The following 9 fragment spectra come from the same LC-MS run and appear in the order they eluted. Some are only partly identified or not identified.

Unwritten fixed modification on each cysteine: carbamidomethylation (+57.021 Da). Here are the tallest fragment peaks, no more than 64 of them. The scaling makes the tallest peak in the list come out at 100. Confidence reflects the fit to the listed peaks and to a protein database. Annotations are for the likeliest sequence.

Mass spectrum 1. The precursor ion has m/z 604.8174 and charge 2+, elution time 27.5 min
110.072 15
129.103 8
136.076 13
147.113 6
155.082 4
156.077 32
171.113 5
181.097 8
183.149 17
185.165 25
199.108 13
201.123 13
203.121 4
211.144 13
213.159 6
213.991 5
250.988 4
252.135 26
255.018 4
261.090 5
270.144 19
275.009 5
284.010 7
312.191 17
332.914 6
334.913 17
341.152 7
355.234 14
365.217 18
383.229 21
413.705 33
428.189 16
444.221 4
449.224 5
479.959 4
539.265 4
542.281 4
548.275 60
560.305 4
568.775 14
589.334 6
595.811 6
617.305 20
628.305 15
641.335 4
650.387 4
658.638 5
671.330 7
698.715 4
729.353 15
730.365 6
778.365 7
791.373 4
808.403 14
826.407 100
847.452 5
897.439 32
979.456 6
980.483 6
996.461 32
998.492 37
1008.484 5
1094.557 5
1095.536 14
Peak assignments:
156.077 → y1
428.189 → y4
628.305 → y6
729.353 → y7
826.407 → y8
413.705 → y8++
897.439 → y9
449.224 → y9++
998.492 → y10
1095.536 → y11
548.275 → y11++
211.144 → b2
312.191 → b3
383.229 → b4
980.483 → y10-H2O
539.265 → y11-H2O++
365.217 → b4-H2O
183.149 → a2
355.234 → a4
595.811 → prec-H2O++
171.113 → int(PT-CO)
181.097 → int(PT-H2O)
199.108 → int(PT)
201.123 → int(SL)
252.135 → int(PTA-H2O)
270.144 → int(PTA)
110.072 → imm H
Call: LPTAPTSLSGQH [0.99]
Formula: C52H85N15O18

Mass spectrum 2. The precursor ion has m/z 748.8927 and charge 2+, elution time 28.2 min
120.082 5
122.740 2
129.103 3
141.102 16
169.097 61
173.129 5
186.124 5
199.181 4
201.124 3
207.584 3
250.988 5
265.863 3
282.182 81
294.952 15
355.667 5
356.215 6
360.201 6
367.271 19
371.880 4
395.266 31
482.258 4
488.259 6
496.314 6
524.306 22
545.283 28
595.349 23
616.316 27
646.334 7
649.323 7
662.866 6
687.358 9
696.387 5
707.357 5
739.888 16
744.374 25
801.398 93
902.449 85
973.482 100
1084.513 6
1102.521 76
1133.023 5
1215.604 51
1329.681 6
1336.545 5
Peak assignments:
360.201 → y4
488.259 → y6
545.283 → y7
616.316 → y8
687.358 → y9
744.374 → y10
801.398 → y11
902.449 → y12
973.482 → y13
1102.521 → y14
1215.604 → y15
169.097 → b2
282.182 → b3
395.266 → b4
524.306 → b5
595.349 → b6
696.387 → b7
1084.513 → y14-H2O
141.102 → a2
367.271 → a4
496.314 → a5
739.888 → prec-H2O++
Call: PALLEATGGAAGAGGAGR [0.99]
Formula: C62H105N21O22

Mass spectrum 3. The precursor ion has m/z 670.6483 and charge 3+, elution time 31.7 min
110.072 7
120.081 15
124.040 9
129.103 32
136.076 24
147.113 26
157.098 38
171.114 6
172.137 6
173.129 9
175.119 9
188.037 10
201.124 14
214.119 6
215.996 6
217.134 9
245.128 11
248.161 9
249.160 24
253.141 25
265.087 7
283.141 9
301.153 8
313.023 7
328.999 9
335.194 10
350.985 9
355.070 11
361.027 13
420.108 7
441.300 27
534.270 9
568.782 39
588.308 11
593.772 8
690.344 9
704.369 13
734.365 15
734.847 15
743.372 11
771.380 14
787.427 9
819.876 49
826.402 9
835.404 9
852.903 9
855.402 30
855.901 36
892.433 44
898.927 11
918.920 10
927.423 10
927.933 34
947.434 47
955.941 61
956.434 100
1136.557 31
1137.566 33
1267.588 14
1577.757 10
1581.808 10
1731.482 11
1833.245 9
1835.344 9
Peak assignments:
147.113 → y1
248.161 → y2
335.194 → y3
819.876 → y15++
855.402 → y16++
898.927 → y17++
927.423 → y18++
955.941 → y19++
157.098 → b2
214.119 → b3
301.153 → b4
743.372 → b9
1267.588 → b14
918.920 → y18-NH3++
947.434 → y19-NH3++
283.141 → b4-H2O
826.402 → b10-H2O
129.103 → a2
110.072 → imm H
120.081 → imm F
855.901 → y16++ isotope
956.434 → y19++ isotope
Call: VGGSAGNSLTGHNN[Deamidated]NFFSTK [0.45]; alternatively VGGSAGNSLTGHN[Deamidated]NNFFSTK [0.30]; alternatively VGGSAGNSLTGHNNN[Deamidated]FFSTK [0.15]; alternatively VGGSAGN[Deamidated]SLTGHNNNFFSTK [0.10]
The doubt is over which residue is modified.

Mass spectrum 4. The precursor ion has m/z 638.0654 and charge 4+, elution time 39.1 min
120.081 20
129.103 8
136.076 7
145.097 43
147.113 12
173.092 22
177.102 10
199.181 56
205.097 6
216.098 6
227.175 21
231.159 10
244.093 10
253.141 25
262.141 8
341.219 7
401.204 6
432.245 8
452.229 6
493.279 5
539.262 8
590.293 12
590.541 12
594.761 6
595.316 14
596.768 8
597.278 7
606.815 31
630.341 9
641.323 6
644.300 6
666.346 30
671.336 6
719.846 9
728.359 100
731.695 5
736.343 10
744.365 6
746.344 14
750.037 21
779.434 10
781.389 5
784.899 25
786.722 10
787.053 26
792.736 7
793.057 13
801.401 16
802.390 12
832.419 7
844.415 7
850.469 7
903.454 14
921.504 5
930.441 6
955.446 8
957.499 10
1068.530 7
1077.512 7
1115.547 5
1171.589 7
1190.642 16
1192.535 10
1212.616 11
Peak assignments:
147.113 → y1
493.279 → y4
630.341 → y5
744.365 → y6
801.401 → y7
401.204 → y7++
930.441 → y8
1077.512 → y9
539.262 → y9++
1192.535 → y10
596.768 → y10++
750.037 → y20+++
792.736 → y21+++
173.092 → b2
129.103 → y1-H2O
1115.547 → y20-H2O++
145.097 → a2
120.081 → imm F
Call: TAQGSSELRVDLVDFEGNHQFAK at M+1 [0.85]
Formula: C110H170N32O38

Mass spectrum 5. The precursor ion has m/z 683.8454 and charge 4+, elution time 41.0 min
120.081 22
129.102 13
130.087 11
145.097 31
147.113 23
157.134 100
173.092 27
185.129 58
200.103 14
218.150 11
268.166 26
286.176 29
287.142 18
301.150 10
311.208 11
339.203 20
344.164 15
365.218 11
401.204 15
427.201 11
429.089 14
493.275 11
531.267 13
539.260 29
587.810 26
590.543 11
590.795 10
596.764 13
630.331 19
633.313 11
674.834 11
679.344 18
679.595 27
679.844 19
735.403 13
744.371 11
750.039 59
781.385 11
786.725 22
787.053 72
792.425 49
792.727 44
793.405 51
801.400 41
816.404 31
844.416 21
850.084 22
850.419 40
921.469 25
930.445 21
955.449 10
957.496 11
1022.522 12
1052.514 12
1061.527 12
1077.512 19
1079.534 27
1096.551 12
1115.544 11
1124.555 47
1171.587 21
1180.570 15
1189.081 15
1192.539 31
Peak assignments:
147.113 → y1
218.150 → y2
365.218 → y3
493.275 → y4
630.331 → y5
801.400 → y7
401.204 → y7++
930.445 → y8
1077.512 → y9
539.260 → y9++
1192.539 → y10
1124.555 → y20++
750.039 → y20+++
792.727 → y21+++
816.404 → y22+++
850.084 → y23+++
185.129 → b2
286.176 → b3
129.102 → y1-H2O
130.087 → y1-NH3
1115.544 → y20-H2O++
268.166 → b3-H2O
339.203 → b4-H2O
157.134 → a2
679.344 → prec-H2O++++
679.595 → prec-NH3++++
145.097 → int(TA-CO)
173.092 → int(TA)
200.103 → int(AQ)
301.150 → int(TAQ)
120.081 → imm F
679.844 → prec-NH3++++ isotope
850.419 → y23+++ isotope
Call: ALTAQGSSELRVDLVDFEGNHQFAK [0.99]
Formula: C119H186N34O40

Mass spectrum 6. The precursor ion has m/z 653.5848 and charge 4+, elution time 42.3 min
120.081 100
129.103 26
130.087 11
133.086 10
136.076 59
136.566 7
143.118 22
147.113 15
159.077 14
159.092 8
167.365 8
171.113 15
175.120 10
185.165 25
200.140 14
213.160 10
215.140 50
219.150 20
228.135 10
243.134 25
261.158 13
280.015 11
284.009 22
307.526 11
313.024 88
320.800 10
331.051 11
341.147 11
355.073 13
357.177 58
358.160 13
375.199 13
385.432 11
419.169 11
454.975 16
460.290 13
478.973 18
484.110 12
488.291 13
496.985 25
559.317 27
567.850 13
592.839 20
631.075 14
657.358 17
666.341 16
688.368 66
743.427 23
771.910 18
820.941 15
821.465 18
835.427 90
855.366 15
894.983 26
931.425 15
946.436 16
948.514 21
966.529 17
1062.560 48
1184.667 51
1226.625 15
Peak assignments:
147.113 → y1
261.158 → y2
375.199 → y3
488.291 → y4
559.317 → y5
688.368 → y6
835.427 → y7
948.514 → y8
1062.560 → y9
129.103 → y1-H2O
130.087 → y1-NH3
357.177 → int(LEN)
120.081 → imm F
Call: GFLKGEDGEM[Oxidation]VKLENLFEALNNK [0.90]
Formula: C115H183N29O38S

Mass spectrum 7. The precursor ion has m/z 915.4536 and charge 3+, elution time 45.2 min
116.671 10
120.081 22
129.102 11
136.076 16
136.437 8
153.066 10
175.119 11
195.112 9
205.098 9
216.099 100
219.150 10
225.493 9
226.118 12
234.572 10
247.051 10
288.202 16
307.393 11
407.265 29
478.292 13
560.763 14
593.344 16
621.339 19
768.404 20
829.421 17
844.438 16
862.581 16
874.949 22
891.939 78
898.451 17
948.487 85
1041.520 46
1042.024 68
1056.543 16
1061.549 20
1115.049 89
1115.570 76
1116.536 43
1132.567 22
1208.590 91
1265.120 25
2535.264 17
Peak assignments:
175.119 → y1
288.202 → y2
948.487 → y9
1061.549 → y10
891.939 → y17++
1041.520 → y19++
1115.049 → y20++
216.099 → b2
898.451 → b16++
829.421 → y8-H2O
1115.570 → y11-NH3
120.081 → imm F
1042.024 → y19++ isotope
Call: SQLGEFWLGNDNIHALTAQGSSELR at M+1 [0.90]
Formula: C119H183N35O40

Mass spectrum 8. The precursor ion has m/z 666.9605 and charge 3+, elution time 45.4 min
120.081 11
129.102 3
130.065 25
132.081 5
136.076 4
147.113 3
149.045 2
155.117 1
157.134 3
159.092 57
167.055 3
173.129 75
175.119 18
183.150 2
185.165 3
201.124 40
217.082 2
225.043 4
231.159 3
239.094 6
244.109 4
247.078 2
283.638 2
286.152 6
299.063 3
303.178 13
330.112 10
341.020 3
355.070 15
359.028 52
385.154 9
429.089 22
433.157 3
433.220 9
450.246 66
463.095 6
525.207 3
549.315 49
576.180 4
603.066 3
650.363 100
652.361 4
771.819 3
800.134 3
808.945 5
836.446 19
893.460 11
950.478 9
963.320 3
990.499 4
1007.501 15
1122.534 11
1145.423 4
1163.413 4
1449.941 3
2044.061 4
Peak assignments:
175.119 → y1
303.178 → y2
450.246 → y3
549.315 → y4
650.363 → y5
836.446 → y6
893.460 → y7
950.478 → y8
1007.501 → y9
1122.534 → y10
286.152 → y2-NH3
433.220 → y3-NH3
1145.423 → b11-H2O
173.129 → int(TV-CO)
201.124 → int(TV)
217.082 → int(DT)
244.109 → int(GW)
120.081 → imm F
159.092 → imm W
Call: [Acetyl]-VLCDMDTDGGGWTVFQR [0.99]
Formula: C85H127N23O29S2

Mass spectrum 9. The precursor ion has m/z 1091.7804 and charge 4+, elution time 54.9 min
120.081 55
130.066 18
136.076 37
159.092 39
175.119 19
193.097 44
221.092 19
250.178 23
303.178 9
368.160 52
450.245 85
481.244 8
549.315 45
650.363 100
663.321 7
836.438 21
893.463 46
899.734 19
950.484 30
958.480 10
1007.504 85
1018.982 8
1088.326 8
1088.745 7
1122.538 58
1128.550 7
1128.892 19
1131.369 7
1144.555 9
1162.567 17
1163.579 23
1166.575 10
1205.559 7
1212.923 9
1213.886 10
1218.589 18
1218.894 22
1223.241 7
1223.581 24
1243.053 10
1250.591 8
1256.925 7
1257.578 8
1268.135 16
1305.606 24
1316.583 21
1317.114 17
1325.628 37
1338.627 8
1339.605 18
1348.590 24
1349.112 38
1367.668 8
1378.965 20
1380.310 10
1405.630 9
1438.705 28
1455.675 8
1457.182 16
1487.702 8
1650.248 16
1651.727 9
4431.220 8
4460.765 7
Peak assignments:
175.119 → y1
303.178 → y2
450.245 → y3
549.315 → y4
650.363 → y5
836.438 → y6
893.463 → y7
950.484 → y8
1007.504 → y9
1122.538 → y10
1223.581 → y11
1305.606 → b34+++
1205.559 → y11-H2O
1162.567 → b10-NH3
1438.705 → b12-NH3
120.081 → imm F
136.076 → imm Y
159.092 → imm W
1163.579 → b10-NH3 isotope
Call: RGHFLSGWHTIYLPDCRPLTVLCDMDTDGGGWTVFQR [0.90]
Formula: C194H287N55O55S3

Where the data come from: The analysed material came from Homo sapiens. Fragment ions were generated by HCD.